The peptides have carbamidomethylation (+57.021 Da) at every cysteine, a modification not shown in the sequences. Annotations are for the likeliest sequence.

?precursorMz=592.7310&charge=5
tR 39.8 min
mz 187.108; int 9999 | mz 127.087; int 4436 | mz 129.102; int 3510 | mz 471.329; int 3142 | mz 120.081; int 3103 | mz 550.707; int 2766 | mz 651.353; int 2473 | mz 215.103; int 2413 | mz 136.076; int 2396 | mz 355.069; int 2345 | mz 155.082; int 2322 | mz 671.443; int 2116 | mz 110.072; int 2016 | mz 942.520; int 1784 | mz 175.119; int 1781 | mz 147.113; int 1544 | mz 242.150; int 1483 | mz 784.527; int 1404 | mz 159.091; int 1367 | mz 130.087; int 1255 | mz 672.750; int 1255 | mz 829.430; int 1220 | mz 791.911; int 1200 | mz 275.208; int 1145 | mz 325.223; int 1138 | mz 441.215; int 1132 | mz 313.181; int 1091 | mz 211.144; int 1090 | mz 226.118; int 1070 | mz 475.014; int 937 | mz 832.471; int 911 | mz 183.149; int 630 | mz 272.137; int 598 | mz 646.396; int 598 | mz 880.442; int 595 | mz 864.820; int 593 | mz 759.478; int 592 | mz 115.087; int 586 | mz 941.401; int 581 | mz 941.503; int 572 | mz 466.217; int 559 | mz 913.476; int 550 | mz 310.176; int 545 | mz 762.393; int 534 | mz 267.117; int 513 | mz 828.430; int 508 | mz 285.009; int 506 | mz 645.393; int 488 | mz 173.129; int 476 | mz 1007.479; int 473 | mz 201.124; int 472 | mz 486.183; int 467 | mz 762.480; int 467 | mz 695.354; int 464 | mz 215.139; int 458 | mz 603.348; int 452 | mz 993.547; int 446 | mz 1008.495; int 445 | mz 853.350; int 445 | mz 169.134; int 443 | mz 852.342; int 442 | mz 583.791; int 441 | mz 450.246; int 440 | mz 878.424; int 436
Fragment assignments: y1 +K 147.113, y2 +K 275.208, y4 +PV 471.329, y6 +SI 671.443, y7 +I 784.527, y18(2+) 993.547, b2 +DV 215.103, y1-18 129.102, y1-17 130.087, b9-18 828.430, b15-17(2+) 762.393, a2 187.108, internal PVK 325.223
Ranked matches: {"DVGPPPPVSKPSEPRPSPEPQISIPVKK": 0.90}
PTMs: none
Calculated monoisotopic mass: 2958.6179 Da
Precursor error: +0.3 ppm
Share of listed intensity explained: 35%
Bond coverage: 7 of 27
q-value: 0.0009

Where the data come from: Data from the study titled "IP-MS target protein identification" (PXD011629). Recorded for this sample: material: SDS-PAGE gel band of immunoprecipitate; treatment: immunoprecipitation with monoclonal antibody; extract: antibody pull-down, in-gel digest. Proteins were subjected to digestion with trypsin. Precursors were fragmented using HCD.